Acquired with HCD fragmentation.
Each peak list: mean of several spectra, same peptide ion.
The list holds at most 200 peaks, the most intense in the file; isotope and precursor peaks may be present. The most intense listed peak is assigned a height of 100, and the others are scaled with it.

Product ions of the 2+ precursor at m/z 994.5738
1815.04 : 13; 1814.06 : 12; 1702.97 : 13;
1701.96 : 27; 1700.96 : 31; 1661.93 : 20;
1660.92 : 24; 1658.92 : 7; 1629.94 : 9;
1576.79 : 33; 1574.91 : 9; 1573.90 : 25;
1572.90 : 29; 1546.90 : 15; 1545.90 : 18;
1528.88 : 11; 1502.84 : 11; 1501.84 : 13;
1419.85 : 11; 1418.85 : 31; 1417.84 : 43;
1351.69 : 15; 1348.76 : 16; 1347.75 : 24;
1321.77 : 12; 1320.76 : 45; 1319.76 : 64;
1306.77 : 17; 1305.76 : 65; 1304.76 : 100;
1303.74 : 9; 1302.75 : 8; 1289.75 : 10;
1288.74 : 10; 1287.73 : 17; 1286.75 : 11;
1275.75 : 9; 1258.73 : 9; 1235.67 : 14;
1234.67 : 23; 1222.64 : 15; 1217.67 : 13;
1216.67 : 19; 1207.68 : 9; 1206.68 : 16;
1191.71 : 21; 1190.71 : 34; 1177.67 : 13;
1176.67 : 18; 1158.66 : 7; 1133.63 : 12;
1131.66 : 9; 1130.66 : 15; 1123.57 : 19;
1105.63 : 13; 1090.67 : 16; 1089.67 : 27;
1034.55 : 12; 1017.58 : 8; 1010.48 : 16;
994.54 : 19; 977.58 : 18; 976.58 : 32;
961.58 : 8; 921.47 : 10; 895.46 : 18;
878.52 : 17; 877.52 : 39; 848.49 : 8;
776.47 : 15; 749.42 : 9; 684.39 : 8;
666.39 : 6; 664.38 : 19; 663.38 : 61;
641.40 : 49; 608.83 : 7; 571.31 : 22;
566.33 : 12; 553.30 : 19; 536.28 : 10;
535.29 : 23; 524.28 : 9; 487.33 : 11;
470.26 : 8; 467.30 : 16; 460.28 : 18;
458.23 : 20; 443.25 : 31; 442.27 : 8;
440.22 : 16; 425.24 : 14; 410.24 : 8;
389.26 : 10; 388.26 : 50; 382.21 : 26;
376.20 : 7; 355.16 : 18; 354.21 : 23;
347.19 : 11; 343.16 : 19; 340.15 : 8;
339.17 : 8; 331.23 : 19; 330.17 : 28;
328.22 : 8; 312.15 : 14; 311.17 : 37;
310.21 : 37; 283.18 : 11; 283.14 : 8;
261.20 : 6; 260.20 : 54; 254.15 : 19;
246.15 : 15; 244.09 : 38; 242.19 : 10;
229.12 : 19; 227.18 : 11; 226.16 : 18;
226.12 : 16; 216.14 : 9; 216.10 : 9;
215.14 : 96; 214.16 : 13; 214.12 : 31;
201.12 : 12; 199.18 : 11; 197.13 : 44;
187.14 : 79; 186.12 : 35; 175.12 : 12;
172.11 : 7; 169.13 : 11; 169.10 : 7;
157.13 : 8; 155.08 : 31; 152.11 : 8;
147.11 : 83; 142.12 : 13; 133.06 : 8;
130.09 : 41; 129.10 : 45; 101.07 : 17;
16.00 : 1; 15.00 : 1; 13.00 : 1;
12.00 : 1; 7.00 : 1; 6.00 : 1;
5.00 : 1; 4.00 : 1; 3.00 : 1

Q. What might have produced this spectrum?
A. LTLDQINTLVTLPGVGALK, carrying a sodium ion in place of a proton (+21.982 Da) at an undetermined site
Confidence: 99%

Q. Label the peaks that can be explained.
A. {"169.10": "y1", "410.24": "y4", "566.33": "y6", "663.38": "y7", "776.47": "y8", "877.52": "y9", "976.58": "y10", "1089.67": "y11", "1190.71": "y12", "1304.76": "y13", "1417.84": "y14", "1545.90": "y15", "1660.92": "y16", "215.14": "b2", "328.22": "b3", "443.25": "b4", "571.31": "b5", "684.39": "b6", "1286.75": "y13-H2O", "1287.73": "y13-NH3", "1528.88": "y15-NH3", "197.13": "b2-H2O", "310.21": "b3-H2O", "425.24": "b4-H2O", "553.30": "b5-H2O", "666.39": "b6-H2O", "187.14": "a2", "214.12": "int. GVG", "254.15": "int. PGV", "311.17": "int. PGVG", "312.15": "int. TLD-H2O", "330.17": "int. TLD", "382.21": "int. PGVGA", "442.27": "int. INTL", "458.23": "int. TLDQ", "470.26": "int. LDQI", "101.07": "immonium Q", "216.14": "b2+i", "664.38": "y7+i", "878.52": "y9+i", "977.58": "y10+i", "1090.67": "y11+i", "1191.71": "y12+i", "1288.74": "y13-NH3+i", "1289.75": "y13-NH3+2i", "1305.76": "y13+i", "1306.77": "y13+2i", "1418.85": "y14+i", "1419.85": "y14+2i", "1546.90": "y15+i", "1661.93": "y16+i"}